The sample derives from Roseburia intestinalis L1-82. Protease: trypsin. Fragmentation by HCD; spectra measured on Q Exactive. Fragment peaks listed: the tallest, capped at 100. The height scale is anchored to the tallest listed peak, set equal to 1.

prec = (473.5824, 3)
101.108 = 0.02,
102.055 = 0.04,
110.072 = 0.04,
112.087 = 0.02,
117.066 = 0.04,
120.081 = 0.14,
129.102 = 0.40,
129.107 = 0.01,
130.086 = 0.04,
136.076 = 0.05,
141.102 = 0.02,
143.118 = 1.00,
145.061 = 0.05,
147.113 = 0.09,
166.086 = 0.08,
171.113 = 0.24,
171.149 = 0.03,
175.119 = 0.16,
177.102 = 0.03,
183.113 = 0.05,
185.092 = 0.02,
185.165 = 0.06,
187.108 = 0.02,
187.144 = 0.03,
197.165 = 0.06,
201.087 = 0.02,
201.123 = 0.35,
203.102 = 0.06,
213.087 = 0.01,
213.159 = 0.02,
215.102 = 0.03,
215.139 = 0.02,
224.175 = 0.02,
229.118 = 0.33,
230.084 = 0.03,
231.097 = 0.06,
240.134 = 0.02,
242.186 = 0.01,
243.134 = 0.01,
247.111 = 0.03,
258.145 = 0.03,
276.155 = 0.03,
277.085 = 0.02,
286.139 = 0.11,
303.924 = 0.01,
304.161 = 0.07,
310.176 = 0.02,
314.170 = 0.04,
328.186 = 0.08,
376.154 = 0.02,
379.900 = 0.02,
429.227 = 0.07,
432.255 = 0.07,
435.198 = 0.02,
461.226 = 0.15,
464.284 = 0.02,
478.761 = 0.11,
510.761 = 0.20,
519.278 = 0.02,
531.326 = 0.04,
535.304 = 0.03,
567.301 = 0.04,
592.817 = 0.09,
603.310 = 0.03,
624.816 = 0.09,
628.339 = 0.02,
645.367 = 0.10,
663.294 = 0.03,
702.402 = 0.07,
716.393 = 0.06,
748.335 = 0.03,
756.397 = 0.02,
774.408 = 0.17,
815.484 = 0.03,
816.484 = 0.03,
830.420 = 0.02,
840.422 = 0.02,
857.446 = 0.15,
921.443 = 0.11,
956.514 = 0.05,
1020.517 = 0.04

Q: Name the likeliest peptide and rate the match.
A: AVDLVM(ox)ENVKER
How sure: high, 99%

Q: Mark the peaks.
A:
| m/z | ion |
|---|---|
| 101.11 | imm(K) |
| 102.06 | imm(E) |
| 112.09 | imm(R-NH3) |
| 143.12 | a(2) |
| 171.11 | b(2) |
| 175.12 | y(1) |
| 185.17 | int LV-CO |
| 187.11 | int VD-CO |
| 201.12 | int DL-CO |
| 213.16 | int LV |
| 215.10 | int VD |
| 229.12 | int DL |
| 247.11 | int VM(ox) |
| 258.15 | a(3) |
| 277.09 | int M(ox)E |
| 286.14 | b(3) |
| 304.16 | y(2) |
| 328.19 | int VDL |
| 376.15 | int VM(ox)E |
| 429.23 | y(7)-CH4SO²⁺ |
| 432.26 | y(3) |
| 461.23 | y(7)²⁺ |
| 478.76 | y(8)-CH4SO²⁺ |
| 510.76 | y(8)²⁺ |
| 531.33 | y(4) |
| 535.30 | y(9)-CH4SO²⁺ |
| 567.30 | y(9)²⁺ |
| 592.82 | y(10)-CH4SO²⁺ |
| 624.82 | y(10)²⁺ |
| 628.34 | y(5)-NH3 |
| 645.37 | y(5) |
| 756.40 | y(6)-H2O |
| 774.41 | y(6) |
| 857.45 | y(7)-CH4SO |
| 921.44 | y(7) |
| 956.51 | y(8)-CH4SO |
| 1020.52 | y(8) |

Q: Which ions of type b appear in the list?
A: b2 and b3.

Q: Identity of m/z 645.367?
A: The signal at m/z 645.367 corresponds to y(5), namely the last 5 residues (NVKER), charge 1+.

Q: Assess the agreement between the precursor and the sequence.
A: Theory gives m/z 473.5818; the error is then +1.3 ppm.

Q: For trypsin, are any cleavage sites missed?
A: 1 in total, after K10.